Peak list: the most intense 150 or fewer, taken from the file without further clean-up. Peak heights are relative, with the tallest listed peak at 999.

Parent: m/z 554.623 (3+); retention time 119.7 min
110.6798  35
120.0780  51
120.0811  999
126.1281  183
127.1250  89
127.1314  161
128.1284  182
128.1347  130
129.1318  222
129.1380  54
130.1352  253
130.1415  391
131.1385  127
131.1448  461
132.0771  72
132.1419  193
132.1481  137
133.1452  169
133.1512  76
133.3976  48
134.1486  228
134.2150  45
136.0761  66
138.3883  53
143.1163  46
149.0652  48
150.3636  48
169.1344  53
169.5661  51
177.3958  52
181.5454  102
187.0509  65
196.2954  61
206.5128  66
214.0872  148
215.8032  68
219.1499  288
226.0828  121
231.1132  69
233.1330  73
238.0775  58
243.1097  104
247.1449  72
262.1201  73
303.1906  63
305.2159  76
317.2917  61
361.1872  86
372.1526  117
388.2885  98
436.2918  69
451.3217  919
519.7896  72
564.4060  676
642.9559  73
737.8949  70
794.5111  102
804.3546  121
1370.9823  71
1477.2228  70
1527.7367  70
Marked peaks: 120.0811 -> imm. F, 451.3217 -> y1, 564.4060 -> y2, 131.1448 -> reporter, 130.1415 -> reporter, 219.1499 -> a2, 130.1352 -> reporter, 134.1486 -> reporter, 129.1318 -> reporter, 132.1419 -> reporter, 126.1281 -> reporter, 128.1284 -> reporter, 133.1452 -> reporter, 127.1314 -> reporter, 132.1481 -> reporter, 128.1347 -> reporter, 131.1385 -> reporter, 804.3546 -> b7, 372.1526 -> internal NQE, 243.1097 -> internal NQ, 794.5111 -> y4-CH4SO, 127.1250 -> reporter, 361.1872 -> b3, 133.1512 -> reporter, 305.2159 -> whole tag, 262.1201 -> internal FN, 247.1449 -> b2, 129.1380 -> reporter
Best match: VFNQEGEFM[Oxidation]LK[TMTpro]
Estimated confidence: 0.99
PTMs: oxidation on M9 and a TMTpro tag on K11; Elemental formula: C69[13C]7H117N15[15N]2O22S; Explained intensity: 75%; Cleavages seen: 5 of 10; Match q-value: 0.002; Precursor neutral mass: 1660.847 Da; Order not shown by the fragments: V1-F2, Q4-E7, F8-M9

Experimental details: The sample was sourced from Mus musculus. Sample details: strain: Ts65Dn x B6C3F1 offspring; material: cerebral cortex synaptic fraction; extract: Triton-insoluble synaptic fraction. Proteins were proteolysed with trypsin. Mass spectrometer: Orbitrap Fusion.